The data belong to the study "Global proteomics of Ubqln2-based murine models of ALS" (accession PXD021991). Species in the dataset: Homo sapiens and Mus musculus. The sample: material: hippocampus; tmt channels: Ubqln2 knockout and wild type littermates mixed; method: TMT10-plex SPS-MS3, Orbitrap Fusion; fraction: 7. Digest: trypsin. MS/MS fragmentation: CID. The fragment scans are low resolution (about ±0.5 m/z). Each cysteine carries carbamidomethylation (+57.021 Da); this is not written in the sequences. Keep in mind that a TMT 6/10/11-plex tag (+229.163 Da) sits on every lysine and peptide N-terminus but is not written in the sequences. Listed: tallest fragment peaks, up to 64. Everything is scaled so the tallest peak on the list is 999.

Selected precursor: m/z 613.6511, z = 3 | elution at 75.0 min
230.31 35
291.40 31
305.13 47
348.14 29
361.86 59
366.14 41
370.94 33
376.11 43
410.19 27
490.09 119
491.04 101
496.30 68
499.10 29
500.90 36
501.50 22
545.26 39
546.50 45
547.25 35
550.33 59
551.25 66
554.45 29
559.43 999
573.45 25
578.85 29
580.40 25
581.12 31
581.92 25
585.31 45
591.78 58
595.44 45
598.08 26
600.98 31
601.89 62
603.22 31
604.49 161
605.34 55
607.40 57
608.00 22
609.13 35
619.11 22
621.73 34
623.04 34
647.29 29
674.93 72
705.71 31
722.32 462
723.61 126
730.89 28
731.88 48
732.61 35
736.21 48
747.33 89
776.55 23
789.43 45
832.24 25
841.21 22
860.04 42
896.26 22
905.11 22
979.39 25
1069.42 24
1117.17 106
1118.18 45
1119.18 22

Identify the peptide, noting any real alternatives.
HELLPCLQQDNSR - very strong

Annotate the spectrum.
y3 at 376.11; b6++ at 490.09; b2 at 496.30; y9++ at 559.43; b3 at 609.13; y5 at 619.11; b9++ at 674.93; b4 at 722.32; b10-H2O++ at 723.61; y6 at 747.33; b11++ at 789.43; b6 at 979.39; y9 at 1117.17; y9 iso1 at 1118.18

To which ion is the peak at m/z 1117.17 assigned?
What appears at m/z 1117.17 is y9, namely the last 9 residues (PCLQQDNSR), charge 1+.

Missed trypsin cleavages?
None were missed.

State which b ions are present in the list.
b2, b3, b4, b6, b9 and b11.